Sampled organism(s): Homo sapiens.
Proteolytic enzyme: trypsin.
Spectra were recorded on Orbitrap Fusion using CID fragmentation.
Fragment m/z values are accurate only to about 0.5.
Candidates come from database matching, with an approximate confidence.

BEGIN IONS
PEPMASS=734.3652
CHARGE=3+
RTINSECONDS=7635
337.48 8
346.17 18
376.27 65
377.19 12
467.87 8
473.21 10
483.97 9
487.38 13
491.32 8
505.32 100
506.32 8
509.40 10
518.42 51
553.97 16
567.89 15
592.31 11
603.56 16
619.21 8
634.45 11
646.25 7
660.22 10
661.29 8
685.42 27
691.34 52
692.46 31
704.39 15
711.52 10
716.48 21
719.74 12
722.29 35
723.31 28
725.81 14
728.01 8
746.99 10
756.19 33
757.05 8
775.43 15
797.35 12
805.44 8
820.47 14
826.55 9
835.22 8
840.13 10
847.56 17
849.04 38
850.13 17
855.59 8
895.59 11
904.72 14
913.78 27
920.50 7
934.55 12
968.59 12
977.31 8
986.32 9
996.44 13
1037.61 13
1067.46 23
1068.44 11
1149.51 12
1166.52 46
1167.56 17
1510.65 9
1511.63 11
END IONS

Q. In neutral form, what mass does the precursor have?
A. 2200.074 Da, the result of (m/z minus 1.00728) times 3.

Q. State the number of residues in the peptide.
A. The peptide has 17 residues.

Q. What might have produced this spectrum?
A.
1. TFLETSTDTAVTNEWEK[+229.1629] - almost certain

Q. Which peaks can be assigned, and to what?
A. 376.27 y1 +K[+229.1629]; 505.32 y2 +E; 691.34 y3 +W; 346.17 y3 2+; 820.47 y4 +E; 934.55 y5 +N; 467.87 y5 2+; 518.42 y6 2+ +T; 567.89 y7 2+ +V; 603.56 y8 2+ +A; 711.52 y10 2+ +DT; 805.44 y12 2+ +ST; 920.50 y14 2+ +ET; 977.31 y15 2+ +L; 491.32 b4; 592.31 b5 +T; 996.44 b9; 1067.46 b10 +A; 1166.52 b11 +V; 634.45 b12 2+ +T; 1510.65 b14 +NE; 756.19 b14 2+; 849.04 b15 2+ +W; 487.38 y2-H2O; 473.21 b4-H2O; 746.99 b14-H2O 2+; 377.19 y1 isotope; 506.32 y2 isotope; 692.46 y3 isotope; 1068.44 b10 isotope; 1167.56 b11 isotope; 1511.63 b14 isotope